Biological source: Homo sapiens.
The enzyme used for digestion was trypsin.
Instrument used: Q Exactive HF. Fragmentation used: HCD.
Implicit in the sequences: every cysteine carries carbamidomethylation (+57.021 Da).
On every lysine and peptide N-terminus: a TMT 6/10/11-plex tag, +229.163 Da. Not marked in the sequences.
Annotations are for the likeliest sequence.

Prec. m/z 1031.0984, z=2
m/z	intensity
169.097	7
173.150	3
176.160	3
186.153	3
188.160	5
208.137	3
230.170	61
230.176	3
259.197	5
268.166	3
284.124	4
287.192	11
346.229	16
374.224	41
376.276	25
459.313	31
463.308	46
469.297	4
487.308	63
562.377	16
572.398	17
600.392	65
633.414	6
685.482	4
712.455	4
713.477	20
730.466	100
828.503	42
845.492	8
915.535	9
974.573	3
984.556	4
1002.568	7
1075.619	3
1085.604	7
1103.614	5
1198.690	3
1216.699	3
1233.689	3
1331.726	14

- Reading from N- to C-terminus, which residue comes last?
  That is lysine (K).

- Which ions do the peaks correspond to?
  376.276 [y1 +K], 463.308 [y2 +S], 562.377 [y3 +V], 633.414 [y4 +A], 730.466 [y5 +P], 845.492 [y6 +D], 1233.689 [y10], 287.192 [b1 +G], 374.224 [b2 +S], 487.308 [b3 +L], 600.392 [b4 +L], 713.477 [b5 +I], 828.503 [b6 +D], 915.535 [b7 +S], 1002.568 [b8 +S], 1103.614 [b9 +T], 1216.699 [b10 +I], 1331.726 [b11 +D], 712.455 [y5-H2O], 469.297 [b3-H2O], 984.556 [b8-H2O], 1085.604 [b9-H2O], 1198.690 [b10-H2O], 259.197 [a1], 346.229 [a2], 459.313 [a3], 572.398 [a4], 685.482 [a5], 974.573 [a8], 1075.619 [a9], 169.097 [int PA], 268.166 [int PAV], 284.124 [int DPA], 230.170 [intact tag]

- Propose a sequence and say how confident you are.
  GSLLIDSSTIDPAVSK
How sure: 0.99

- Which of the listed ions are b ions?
  b1, b2, b3, b4, b5, b6, b7, b8, b9, b10 and b11.